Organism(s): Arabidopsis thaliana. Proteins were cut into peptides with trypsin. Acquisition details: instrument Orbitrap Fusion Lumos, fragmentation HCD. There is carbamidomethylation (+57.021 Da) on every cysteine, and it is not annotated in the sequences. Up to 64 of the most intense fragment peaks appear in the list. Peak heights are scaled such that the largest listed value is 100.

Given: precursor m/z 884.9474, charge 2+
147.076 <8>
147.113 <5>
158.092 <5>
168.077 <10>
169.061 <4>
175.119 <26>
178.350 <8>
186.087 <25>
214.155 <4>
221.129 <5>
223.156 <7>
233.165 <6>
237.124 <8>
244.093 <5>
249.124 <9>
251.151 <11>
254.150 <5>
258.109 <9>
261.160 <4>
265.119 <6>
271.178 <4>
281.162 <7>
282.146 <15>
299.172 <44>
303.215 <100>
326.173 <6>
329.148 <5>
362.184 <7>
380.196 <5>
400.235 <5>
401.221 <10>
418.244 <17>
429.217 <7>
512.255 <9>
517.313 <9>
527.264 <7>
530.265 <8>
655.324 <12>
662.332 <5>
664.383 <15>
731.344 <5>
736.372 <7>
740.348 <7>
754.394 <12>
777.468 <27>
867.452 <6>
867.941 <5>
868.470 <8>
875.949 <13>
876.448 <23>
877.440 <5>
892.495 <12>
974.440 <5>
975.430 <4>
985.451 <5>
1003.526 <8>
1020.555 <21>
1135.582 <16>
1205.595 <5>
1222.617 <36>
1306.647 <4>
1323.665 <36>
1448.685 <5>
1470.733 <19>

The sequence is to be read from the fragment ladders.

Precursor m/z 884.9474, charge 2+, neutral mass 1767.880 Da.

Reading from the C-terminal end, the y series starts at water plus a proton (19.018):
y1 175.119: +156.101 = R
y2 303.215: +128.096 = K
y3 418.244: +115.029 = D
y4 517.313: +99.069 = V
y5 664.383: +147.070 = F
y6 777.468: +113.085 = L/I
y7 892.495: +115.027 = D
y8 1020.555: +128.060 = Q
y9 1135.582: +115.027 = D
y10 1222.617: +87.035 = S
y11 1323.665: +101.048 = T
y12 1470.733: +147.068 = F
Step from the final y ion to the whole peptide (MH+): 298.15 = a stretch of undetermined residues

b ladder, starting at 1.007 for a proton, read from the N-terminus:
b2 186.087: +185.080 = a mass that would fit A + N, or G + Q
b3 299.172: +113.085 = L/I

Reading, N- to C-terminus: (185.080 Da)LFTSDQDLFVDKR (unresolved stretches are given as masses). Mass does not tell L from I, so L stands for either.

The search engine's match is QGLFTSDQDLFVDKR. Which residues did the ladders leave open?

185.080 = QG (calculated 185.080)
The whole peptide comes to 1767.879 Da, against 1767.880 measured.

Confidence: 99%
Peak assignments:
  158.09 a2
  168.08 b2-18
  169.06 b2-17
  175.12 y1
  186.09 b2
  221.13 internal-FT-28
  233.17 internal-LF-28
  244.09 internal-DQ
  249.12 internal-FT
  261.16 internal-LF
  271.18 a3
  281.16 b3-18
  282.15 b3-17
  299.17 b3
  303.22 y2
  400.24 y3-18
  401.22 y3-17
  418.24 y3
  429.22 b4-17
  517.31 y4
  530.27 b5-17
  662.33 y11(2+)
  664.38 y5
  731.34 b7-18
  777.47 y6
  875.95 prec-18(2+)
  876.45 prec-17(2+)
  892.50 y7
  1003.53 y8-17
  1020.56 y8
  1135.58 y9
  1205.60 y10-17
  1222.62 y10
  1306.65 y11-17
  1323.67 y11
  1448.69 b13-18
  1470.73 y12